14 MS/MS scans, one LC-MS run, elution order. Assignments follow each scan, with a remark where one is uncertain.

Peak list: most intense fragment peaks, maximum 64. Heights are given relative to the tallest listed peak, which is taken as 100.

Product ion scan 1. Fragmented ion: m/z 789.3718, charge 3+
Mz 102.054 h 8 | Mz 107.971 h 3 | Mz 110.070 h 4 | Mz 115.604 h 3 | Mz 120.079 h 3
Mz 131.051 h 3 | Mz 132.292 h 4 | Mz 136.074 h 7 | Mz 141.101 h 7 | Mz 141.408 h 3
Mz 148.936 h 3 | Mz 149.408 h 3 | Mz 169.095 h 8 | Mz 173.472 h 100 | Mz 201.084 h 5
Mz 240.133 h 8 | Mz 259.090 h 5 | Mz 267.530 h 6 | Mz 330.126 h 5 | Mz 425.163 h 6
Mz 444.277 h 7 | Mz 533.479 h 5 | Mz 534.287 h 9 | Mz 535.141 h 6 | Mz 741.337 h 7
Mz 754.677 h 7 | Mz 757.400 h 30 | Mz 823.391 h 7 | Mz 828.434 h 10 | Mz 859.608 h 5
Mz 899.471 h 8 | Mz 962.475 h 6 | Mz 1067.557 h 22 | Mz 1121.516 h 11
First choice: EPTDAPEASAAEEPAAAPESPVTK with an M+1 precursor
Probability correct: 0.60
Could also be: none of these (0.40)
Measured neutral mass: 2365.094 Da (M+1 peak)
Peaks accounted for: 102.05 a1, 240.13 internal PAA, 330.13 internal AEE, 425.16 b4-18, 444.28 y4, 534.29 y11(2+), 757.40 y7, 828.43 y8, 899.47 y9, 1067.56 y11

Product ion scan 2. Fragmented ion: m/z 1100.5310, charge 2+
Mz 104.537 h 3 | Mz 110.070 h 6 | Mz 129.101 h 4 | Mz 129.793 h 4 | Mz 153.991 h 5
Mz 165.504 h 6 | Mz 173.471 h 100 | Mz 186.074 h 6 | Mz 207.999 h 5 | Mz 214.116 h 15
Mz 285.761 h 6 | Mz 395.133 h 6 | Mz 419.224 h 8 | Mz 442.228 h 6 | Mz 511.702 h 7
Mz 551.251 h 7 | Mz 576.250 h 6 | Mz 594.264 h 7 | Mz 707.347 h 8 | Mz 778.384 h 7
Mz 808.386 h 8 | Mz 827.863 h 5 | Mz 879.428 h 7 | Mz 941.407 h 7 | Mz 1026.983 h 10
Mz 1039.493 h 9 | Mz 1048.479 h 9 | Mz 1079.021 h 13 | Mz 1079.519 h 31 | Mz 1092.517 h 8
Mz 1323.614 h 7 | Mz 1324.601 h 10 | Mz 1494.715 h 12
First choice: [Carbamyl]-LGEHNIAVNEGSEQFINSAK
Probability correct: 0.35
Could also be: none of these (0.65)
Measured neutral mass: 2199.047 Da
Peaks accounted for: 110.07 imm(H), 129.10 a1, 214.12 b2, 419.22 y4, 576.25 b5-18, 594.26 b5, 707.35 b6, 778.38 b7, 1323.61 y12

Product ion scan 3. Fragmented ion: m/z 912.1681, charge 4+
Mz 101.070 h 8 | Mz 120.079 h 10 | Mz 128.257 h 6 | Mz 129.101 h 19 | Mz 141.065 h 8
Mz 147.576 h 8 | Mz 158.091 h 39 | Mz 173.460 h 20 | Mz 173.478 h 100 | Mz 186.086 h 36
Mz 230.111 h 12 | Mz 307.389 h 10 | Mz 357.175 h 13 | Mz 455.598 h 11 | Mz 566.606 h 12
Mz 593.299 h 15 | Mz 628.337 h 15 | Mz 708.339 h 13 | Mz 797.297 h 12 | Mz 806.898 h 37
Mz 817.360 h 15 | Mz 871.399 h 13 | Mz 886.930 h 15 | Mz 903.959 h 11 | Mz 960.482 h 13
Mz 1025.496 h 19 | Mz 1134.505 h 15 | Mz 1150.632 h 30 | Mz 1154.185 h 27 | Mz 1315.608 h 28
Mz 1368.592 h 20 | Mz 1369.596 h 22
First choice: NAGDQSLHEGNDETQEFTLDKPVTFYDGQFNK with an M+1 precursor
Probability correct: 0.60
Could also be: none of these (0.40)
Measured neutral mass: 3644.643 Da (M+1 peak)
Peaks accounted for: 101.07 imm(Q), 120.08 imm(F), 129.10 y1-18, 158.09 a2, 186.09 b2, 593.30 y5, 708.34 y6, 871.40 y7, 886.93 y15(2+), 960.48 y16(2+), 1315.61 y11

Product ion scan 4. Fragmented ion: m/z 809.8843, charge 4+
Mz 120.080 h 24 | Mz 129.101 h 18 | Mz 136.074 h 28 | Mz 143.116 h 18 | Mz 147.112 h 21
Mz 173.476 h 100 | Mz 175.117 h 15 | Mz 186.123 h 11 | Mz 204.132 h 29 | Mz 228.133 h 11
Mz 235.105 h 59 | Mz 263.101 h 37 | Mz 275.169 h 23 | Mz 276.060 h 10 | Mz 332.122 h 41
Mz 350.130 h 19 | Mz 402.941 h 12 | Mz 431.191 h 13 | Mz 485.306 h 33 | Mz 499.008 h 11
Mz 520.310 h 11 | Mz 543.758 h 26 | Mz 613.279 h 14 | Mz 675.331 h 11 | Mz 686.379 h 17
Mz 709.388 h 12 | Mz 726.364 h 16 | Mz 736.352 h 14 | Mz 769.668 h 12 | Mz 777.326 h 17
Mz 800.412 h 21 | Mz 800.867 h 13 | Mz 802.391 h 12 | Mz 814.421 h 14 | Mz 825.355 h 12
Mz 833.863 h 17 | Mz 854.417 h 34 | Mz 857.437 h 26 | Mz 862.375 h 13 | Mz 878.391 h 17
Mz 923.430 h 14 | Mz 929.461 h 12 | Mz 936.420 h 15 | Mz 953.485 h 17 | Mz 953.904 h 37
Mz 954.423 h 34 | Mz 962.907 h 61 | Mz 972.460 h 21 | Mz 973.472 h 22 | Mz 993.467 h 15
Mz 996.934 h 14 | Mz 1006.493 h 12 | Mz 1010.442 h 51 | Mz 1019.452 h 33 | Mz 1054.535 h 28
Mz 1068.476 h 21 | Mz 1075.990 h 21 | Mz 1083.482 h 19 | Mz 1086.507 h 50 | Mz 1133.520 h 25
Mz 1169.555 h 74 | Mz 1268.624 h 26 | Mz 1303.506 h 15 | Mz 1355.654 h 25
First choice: DC[Carbamidomethyl]C[Carbamidomethyl]PERLDGAEIHIGNSLLNN[Deamidated]GNSNPLAGK
Probability correct: 0.85
Could also be: none of these (0.15)
Intensity explained: 40%
Measured neutral mass: 3235.508 Da
Stretches of unproven order: D1-C2, C3-E11, I12-H13, N16-S17, S24-N25, P26-L27
Peaks accounted for: 129.10 y1-18, 147.11 y1, 186.12 y2-18, 204.13 y2, 275.17 y3, 276.06 b2, 485.31 y5, 543.76 y11(2+), 686.38 y7, 777.33 b13(2+), 800.41 y8, 825.36 b14-17(2+), 833.86 b14(2+), 857.44 y9, 862.38 b15(2+), 953.90 b17-18(2+), 962.91 b17(2+), 972.46 y10, 973.47 y10 13C, 1010.44 b18-18(2+), 1019.45 b18(2+), 1075.99 b19(2+), 1086.51 y11, 1303.51 b11

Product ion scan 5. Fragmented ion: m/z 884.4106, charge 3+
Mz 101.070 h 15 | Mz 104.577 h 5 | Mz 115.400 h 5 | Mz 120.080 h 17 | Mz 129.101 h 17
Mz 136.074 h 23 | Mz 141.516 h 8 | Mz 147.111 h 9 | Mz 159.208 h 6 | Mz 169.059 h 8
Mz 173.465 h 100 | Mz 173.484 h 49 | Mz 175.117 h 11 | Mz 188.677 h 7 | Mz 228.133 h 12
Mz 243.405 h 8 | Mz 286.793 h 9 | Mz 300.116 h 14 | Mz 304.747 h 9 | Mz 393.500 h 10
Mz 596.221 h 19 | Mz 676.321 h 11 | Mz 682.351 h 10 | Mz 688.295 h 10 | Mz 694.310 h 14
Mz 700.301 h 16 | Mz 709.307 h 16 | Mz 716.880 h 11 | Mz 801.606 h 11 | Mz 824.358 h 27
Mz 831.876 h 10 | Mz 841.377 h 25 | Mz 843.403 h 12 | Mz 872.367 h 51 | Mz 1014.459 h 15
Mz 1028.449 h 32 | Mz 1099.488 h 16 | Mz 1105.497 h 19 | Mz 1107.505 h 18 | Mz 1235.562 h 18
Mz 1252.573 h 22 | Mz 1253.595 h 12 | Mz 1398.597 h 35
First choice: QGEELHFPSVQPSDAGVYIC[Carbamidomethyl]TC[Carbamidomethyl]R with an M+1 precursor
Probability correct: 0.90
Intensity explained: 52%
Measured neutral mass: 2650.210 Da (M+1 peak)
Stretches of unproven order: Q1-H6, P8-Q11, P12-D14, G16-V17, C20-C22
Peaks accounted for: 101.07 a1, 120.08 imm(F), 136.07 imm(Y), 169.06 b2-17, 175.12 y1, 228.13 internal VQ, 300.12 internal PSD, 596.22 y4, 694.31 b6, 709.31 y5, 824.36 b7-17, 831.88 b16-17(2+), 841.38 b7, 872.37 y6, 1028.45 y8, 1099.49 y9, 1107.51 b10-17, 1235.56 b11-17, 1252.57 b11, 1398.60 y12

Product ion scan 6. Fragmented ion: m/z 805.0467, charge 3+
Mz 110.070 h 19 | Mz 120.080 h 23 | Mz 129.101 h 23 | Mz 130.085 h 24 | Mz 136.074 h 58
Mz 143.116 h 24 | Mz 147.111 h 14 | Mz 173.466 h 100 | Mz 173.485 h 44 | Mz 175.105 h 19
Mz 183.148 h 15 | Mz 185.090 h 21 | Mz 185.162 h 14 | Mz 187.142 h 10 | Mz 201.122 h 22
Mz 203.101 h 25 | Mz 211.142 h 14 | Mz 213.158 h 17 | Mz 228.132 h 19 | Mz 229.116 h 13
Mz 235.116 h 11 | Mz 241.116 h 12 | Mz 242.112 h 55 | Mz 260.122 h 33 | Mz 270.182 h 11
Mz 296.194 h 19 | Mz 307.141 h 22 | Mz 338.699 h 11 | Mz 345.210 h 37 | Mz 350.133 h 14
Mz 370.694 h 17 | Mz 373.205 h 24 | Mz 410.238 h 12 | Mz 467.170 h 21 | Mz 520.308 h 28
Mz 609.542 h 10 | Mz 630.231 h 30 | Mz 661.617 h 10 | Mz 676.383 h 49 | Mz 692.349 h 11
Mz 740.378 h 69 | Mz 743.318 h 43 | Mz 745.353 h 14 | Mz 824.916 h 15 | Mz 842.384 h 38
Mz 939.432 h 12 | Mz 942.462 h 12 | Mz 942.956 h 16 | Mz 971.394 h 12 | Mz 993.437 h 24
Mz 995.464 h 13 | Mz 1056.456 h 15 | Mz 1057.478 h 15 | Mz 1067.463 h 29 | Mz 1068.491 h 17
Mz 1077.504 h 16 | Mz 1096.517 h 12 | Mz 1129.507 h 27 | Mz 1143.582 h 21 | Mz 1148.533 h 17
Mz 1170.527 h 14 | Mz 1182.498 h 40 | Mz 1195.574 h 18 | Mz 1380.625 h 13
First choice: VQGLQGSGDDTALNDVVLYC[Carbamidomethyl]C[Carbamidomethyl]K with an M+1 precursor
Probability correct: 0.90
Intensity explained: 22%
Measured neutral mass: 2412.118 Da (M+1 peak)
Stretches of unproven order: V1-Q2, G3-D9, D10-A12, N14-V17
Peaks accounted for: 129.10 y1-18, 130.09 y1-17, 136.07 imm(Y), 147.11 y1, 228.13 b2, 307.14 y2, 467.17 y3, 630.23 y4, 743.32 y5, 842.38 b9, 1129.51 b12, 1170.53 y9

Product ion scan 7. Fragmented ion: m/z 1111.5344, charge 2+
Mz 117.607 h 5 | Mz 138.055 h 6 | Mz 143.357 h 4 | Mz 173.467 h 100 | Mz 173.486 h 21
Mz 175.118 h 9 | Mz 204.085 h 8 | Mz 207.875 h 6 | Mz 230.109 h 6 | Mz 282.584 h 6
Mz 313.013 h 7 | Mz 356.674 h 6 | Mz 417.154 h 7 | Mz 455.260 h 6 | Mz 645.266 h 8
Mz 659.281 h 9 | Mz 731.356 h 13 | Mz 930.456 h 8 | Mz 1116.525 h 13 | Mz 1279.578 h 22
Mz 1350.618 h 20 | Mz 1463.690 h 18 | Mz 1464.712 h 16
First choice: ISEEAEVLAYDAAQAQDIER with an M+1 precursor
Probability correct: 0.90
Intensity explained: 37%
Measured neutral mass: 2221.054 Da (M+1 peak)
Stretches of unproven order: I1-E6, D11-A12, A13-Q14, A15-E19
Peaks accounted for: 175.12 y1, 417.15 internal SEEA, 659.28 b6, 731.36 y6, 930.46 y8, 1116.53 y10, 1279.58 y11, 1350.62 y12, 1463.69 y13

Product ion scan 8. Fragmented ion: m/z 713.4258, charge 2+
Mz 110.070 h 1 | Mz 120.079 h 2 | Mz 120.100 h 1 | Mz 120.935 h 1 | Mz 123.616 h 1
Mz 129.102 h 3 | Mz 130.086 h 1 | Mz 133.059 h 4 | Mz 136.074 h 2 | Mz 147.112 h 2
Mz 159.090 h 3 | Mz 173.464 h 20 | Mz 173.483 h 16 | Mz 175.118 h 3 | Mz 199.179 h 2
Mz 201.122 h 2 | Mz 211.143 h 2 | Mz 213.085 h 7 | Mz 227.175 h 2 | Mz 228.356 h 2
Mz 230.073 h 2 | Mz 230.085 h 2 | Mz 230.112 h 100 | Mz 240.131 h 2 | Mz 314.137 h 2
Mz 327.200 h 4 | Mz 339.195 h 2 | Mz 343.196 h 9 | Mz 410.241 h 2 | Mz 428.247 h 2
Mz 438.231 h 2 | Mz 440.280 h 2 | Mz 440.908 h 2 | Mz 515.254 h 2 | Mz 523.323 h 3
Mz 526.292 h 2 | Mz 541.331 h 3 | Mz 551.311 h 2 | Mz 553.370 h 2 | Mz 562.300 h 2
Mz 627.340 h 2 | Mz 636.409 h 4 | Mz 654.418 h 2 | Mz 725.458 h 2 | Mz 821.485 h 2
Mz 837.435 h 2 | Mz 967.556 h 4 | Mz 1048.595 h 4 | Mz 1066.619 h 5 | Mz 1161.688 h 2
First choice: [Carbamyl]-SVLVVLALVAQDR
Probability correct: 0.85
Could also be: none of these (0.15)
Intensity explained: 54%
Measured neutral mass: 1424.837 Da
Stretches of unproven order: S1-V2, L8-D12
Peaks accounted for: 175.12 y1, 230.11 b2, 343.20 b3, 523.32 b5-18, 541.33 b5, 636.41 b6-18, 654.42 b6, 725.46 b7, 967.56 y9-17, 1066.62 y10-17

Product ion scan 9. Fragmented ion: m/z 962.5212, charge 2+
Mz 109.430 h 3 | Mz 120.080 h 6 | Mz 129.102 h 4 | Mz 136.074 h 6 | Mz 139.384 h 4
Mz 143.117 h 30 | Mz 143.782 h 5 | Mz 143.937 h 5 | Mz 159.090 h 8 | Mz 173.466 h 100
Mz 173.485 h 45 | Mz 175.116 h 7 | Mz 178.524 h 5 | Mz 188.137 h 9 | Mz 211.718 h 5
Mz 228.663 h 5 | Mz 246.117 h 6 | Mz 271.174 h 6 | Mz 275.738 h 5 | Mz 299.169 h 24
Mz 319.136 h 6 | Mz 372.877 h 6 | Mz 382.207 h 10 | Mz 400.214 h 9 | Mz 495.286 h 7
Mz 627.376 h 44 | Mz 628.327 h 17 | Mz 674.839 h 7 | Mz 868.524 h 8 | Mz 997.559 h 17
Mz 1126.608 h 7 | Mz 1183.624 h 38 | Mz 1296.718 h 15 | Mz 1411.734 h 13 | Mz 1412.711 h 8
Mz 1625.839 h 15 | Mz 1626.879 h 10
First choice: [Carbamidomethyl]-IQTLDLGEEGAIPLEIR
Probability correct: 0.70
Could also be: none of these (0.30)
Measured neutral mass: 1923.028 Da
Peaks accounted for: 143.12 a1, 175.12 y1, 271.17 a2, 299.17 b2, 382.21 b3-18, 400.21 b3, 495.29 b4-18, 627.38 y5, 628.33 b5, 868.52 y8, 997.56 y9, 1126.61 y10, 1183.62 y11, 1296.72 y12, 1411.73 y13, 1625.84 y15

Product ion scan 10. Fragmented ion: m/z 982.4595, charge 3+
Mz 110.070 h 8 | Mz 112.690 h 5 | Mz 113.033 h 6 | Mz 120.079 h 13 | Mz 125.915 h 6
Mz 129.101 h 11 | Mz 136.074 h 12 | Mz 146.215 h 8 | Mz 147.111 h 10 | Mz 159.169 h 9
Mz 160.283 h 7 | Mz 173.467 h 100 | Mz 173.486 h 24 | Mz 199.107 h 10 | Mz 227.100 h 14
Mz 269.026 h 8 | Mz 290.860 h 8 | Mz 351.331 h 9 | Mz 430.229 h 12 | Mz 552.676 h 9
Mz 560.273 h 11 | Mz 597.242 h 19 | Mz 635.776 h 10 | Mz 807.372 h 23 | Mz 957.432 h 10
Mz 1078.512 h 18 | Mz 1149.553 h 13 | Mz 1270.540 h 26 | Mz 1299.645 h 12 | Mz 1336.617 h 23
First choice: HIDC[Carbamidomethyl]APIYGNEPEIGEAFQELMGPEK with an M+1 precursor
Probability correct: 0.90
Intensity explained: 39%
Measured neutral mass: 2944.357 Da (M+1 peak)
Stretches of unproven order: H1-A5, P6-I7, Y8-E11, P12-E16, F18-M22, G23-E25
Peaks accounted for: 110.07 imm(H), 120.08 imm(F), 129.10 y1-18, 136.07 imm(Y), 147.11 y1, 430.23 y4, 597.24 b5, 635.78 b11(2+), 807.37 b7, 1078.51 y9, 1149.55 y10, 1270.54 b11

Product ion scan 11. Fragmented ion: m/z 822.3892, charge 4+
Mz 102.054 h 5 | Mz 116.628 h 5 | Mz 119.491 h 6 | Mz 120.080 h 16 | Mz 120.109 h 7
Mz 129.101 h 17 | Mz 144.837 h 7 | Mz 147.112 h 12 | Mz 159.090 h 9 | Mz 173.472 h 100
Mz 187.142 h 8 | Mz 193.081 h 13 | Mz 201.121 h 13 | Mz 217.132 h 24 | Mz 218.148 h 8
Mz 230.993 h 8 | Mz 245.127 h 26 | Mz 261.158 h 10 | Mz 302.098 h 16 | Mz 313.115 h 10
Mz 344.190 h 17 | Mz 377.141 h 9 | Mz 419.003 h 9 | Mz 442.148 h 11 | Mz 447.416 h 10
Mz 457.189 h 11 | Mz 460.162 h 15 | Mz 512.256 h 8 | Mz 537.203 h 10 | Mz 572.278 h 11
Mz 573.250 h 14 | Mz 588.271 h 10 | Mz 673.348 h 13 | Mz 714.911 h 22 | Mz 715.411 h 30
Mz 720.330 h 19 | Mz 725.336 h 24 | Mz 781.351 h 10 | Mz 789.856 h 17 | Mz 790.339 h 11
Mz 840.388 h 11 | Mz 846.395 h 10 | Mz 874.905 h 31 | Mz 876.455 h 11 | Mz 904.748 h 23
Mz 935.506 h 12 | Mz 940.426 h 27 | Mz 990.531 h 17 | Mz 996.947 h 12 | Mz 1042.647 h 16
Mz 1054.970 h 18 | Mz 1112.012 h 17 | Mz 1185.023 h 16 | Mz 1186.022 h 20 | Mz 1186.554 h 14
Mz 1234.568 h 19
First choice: DGESALPFVFNDIMGLEAGESHGAHQEDIAK with an M+2 precursor
Probability correct: 0.90
Intensity explained: 39%
Measured neutral mass: 3285.528 Da (M+2 peak)
Stretches of unproven order: D1-E3, S4-A5, P7-F8, F10-I13, A18-I29
Peaks accounted for: 102.05 imm(E), 120.08 imm(F), 129.10 y1-18, 147.11 y1, 201.12 y2-17, 218.15 y2, 302.10 b3, 377.14 internal FND, 442.15 b5-18, 460.16 b5, 573.25 b6, 588.27 y11-17(2+), 720.33 internal PFVFND, 725.34 y14(2+), 781.35 y15-17(2+), 789.86 y15(2+), 846.40 y16(2+), 874.91 y17(2+), 904.75 y25(3+), 940.43 y18(2+), 1185.02 y22(2+), 1234.57 y23(2+)

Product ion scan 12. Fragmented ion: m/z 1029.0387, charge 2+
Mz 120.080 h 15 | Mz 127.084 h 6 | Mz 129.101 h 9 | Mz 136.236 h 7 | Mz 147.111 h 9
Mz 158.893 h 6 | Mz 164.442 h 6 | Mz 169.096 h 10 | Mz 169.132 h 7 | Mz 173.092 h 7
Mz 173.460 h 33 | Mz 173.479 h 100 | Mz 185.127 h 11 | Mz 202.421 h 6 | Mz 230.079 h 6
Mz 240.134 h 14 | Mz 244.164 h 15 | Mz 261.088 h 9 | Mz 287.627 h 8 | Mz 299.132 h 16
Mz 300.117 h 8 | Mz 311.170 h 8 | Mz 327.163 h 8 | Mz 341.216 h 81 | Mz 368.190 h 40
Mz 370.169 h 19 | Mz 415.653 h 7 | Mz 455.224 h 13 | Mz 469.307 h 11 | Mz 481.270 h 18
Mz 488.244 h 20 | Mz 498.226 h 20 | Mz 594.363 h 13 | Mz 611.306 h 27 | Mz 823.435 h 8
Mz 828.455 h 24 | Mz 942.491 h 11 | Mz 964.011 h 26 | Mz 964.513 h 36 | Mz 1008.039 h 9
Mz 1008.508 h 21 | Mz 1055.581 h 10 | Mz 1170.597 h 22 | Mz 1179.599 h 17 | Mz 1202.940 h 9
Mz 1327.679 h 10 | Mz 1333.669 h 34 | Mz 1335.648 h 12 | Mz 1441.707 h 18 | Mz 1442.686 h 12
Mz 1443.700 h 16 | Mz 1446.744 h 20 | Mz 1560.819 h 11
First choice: [Carbamyl]-SPAAQLLYDLNPDFKPPK
Probability correct: 0.90
Intensity explained: 57%
Measured neutral mass: 2056.063 Da
Stretches of unproven order: P2-A3, P12-D13
Peaks accounted for: 120.08 imm(F), 129.10 y1-18, 147.11 y1, 169.10 internal PA, 240.13 internal PAA, 244.16 y2, 299.13 b3, 341.22 y3, 368.19 internal PAAQ, 370.17 b4, 469.31 y4, 481.27 internal PAAQL, 488.24 internal PDFK, 498.23 b5, 611.31 b6, 828.46 y7, 942.49 y8, 964.01 y17(2+), 964.51 y17(2+) 13C, 1055.58 y9, 1170.60 y10, 1333.67 y11, 1441.71 b13, 1446.74 y12

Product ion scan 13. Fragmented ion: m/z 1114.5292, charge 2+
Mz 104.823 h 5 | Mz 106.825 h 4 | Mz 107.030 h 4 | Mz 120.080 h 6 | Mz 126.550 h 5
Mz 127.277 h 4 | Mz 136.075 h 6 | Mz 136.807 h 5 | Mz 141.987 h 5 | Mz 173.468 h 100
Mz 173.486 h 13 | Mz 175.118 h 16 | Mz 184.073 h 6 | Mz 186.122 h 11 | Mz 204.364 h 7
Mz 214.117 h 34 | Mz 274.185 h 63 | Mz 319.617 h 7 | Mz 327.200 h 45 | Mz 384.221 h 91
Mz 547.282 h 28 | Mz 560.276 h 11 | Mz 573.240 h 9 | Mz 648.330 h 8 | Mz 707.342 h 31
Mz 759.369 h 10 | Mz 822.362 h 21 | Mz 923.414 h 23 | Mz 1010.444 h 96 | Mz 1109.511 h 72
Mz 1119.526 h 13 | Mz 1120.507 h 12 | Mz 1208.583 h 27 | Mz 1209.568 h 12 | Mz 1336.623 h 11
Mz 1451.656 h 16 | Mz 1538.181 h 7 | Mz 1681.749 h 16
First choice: [Carbamyl]-GILGYTEDQVVSTDFNGDVR
Probability correct: 0.90
Intensity explained: 76%
Measured neutral mass: 2227.044 Da
Stretches of unproven order: G1-I2, N16-D18
Peaks accounted for: 120.08 imm(F), 136.08 imm(Y), 175.12 y1, 186.12 a2, 214.12 b2, 274.19 y2, 327.20 b3, 384.22 b4, 547.28 b5, 560.28 y5, 648.33 b6, 707.34 y6, 759.37 b7-18, 822.36 y7, 923.41 y8, 1010.44 y9, 1109.51 y10, 1119.53 b10, 1208.58 y11, 1336.62 y12, 1451.66 y13, 1681.75 y15

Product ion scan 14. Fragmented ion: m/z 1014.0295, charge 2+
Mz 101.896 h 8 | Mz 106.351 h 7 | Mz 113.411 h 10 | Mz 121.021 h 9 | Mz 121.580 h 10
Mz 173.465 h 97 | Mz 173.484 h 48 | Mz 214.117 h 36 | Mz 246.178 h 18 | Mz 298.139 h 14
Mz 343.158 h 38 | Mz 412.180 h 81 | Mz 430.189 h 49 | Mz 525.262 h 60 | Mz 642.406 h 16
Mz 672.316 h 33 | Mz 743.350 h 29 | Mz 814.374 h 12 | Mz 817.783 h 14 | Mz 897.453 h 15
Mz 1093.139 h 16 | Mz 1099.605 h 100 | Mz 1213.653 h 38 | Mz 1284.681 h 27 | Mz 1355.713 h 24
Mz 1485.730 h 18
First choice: [Carbamyl]-AVESIEAANPGLQMLDVVK
Probability correct: 0.40
Could also be: none of these (0.60)
Measured neutral mass: 2026.044 Da
Peaks accounted for: 214.12 b2, 246.18 y2, 343.16 b3, 412.18 b4-18, 430.19 b4, 525.26 b5-18, 672.32 b6, 743.35 b7, 814.37 b8, 1099.61 y10, 1213.65 y11, 1284.68 y12, 1355.71 y13

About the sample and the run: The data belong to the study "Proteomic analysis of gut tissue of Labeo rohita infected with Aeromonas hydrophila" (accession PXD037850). Species sampled: Labeo rohita. Sample conditions: material: intestine tissue; treatment: vehicle (PBS injection); time: 48 hours post infection. Peptides were generated by digestion with trypsin. How were the spectra acquired? On Orbitrap Fusion, using HCD.